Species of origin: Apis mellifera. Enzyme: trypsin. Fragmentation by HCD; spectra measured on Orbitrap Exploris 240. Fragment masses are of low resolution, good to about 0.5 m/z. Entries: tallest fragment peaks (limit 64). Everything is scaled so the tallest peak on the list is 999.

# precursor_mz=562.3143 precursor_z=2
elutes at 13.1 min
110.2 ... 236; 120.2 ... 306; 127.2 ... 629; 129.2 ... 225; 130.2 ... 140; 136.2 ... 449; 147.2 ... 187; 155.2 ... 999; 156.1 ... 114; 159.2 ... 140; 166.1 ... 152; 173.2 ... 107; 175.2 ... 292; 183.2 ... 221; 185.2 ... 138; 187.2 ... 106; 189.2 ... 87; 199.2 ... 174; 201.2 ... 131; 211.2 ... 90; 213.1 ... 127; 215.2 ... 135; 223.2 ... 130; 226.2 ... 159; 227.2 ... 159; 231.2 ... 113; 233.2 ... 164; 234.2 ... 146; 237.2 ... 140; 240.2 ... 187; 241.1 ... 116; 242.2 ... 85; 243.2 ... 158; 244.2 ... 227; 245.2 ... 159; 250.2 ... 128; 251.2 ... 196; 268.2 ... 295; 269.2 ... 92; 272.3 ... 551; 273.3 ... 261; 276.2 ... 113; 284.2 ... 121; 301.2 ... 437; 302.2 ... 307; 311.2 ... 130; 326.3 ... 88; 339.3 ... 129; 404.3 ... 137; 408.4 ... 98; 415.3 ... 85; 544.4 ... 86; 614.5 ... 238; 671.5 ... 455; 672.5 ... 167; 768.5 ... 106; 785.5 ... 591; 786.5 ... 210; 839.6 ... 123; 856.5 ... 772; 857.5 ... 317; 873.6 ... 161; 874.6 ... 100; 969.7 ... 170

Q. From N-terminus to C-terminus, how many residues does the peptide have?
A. Length: 11 residues.

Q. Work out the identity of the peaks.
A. 175.2 y1, 276.2 y2, 404.3 y3, 614.5 y5, 671.5 y6, 785.5 y7, 856.5 y8, 969.7 y9, 155.2 b2, 268.2 b3, 339.3 b4, 768.5 y7-NH3, 839.6 y8-NH3, 250.2 b3-H2O, 127.2 a2, 311.2 a4, 672.5 y6 isotope, 786.5 y7 isotope, 857.5 y8 isotope

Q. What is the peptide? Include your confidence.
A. {"GPIANGPIQTR": "99%"}

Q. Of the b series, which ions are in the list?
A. b2, b3 and b4.